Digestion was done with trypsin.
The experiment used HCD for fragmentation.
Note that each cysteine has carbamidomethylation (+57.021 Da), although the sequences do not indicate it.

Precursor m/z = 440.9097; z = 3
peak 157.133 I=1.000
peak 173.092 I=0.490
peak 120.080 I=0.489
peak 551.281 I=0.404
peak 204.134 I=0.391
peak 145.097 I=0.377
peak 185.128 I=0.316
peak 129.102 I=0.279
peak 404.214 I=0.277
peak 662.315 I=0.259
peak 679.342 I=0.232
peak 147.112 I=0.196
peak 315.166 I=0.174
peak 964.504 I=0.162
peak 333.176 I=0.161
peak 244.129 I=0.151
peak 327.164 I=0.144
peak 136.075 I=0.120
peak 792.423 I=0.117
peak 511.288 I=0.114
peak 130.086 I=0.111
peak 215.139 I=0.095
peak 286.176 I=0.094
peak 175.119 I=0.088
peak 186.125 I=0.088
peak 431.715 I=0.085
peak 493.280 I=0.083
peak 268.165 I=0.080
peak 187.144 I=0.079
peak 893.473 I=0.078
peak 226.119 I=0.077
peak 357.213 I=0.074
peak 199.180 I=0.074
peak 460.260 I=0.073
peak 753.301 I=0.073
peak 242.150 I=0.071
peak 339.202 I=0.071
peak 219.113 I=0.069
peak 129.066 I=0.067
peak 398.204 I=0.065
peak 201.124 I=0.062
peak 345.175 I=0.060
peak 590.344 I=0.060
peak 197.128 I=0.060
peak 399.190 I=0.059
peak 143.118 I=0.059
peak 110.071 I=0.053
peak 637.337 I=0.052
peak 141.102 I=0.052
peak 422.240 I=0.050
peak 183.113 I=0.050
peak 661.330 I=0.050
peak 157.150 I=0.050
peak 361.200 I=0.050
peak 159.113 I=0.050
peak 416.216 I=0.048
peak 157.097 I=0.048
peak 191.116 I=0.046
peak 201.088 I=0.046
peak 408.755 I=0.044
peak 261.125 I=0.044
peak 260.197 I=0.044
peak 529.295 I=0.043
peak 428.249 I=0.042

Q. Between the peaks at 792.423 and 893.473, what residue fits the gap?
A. Taking the difference yields 101.050, in agreement with threonine (T), residue mass 101.048.

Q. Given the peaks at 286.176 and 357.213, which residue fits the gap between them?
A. Difference 71.037, in line with alanine (A) (residue mass 71.037).

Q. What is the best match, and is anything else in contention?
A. AITAATLQFAEGK
Reliability: 0.99

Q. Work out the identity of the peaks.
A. 120.08 (imm. F); 129.10 (y1-18); 130.09 (y1-17); 145.10 (internal TA-28); 147.11 (y1); 157.13 (a2); 173.09 (internal TA); 185.13 (b2); 186.13 (y2-18); 187.14 (internal IT-28); 191.12 (internal FA-28); 197.13 (internal IT-18); 201.09 (internal AE); 204.13 (y2); 215.14 (internal IT); 219.11 (internal FA); 226.12 (internal TAA-18); 242.15 (internal LQ); 244.13 (internal TAA); 268.17 (b3-18); 286.18 (b3); 315.17 (y3-18); 333.18 (y3); 339.20 (b4-18); 345.18 (internal TAAT); 357.21 (b4); 404.21 (y4); 428.25 (b5); 511.29 (b6-18); 529.30 (b6); 551.28 (y5); 661.33 (y6-18); 662.32 (y6-17); 679.34 (y6); 792.42 (y7); 893.47 (y8); 964.50 (y9)

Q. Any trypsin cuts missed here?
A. None were missed.

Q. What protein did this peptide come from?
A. Spectrin beta chain, erythrocytic (Sptb, P15508, Mus musculus), residues 578 to 590.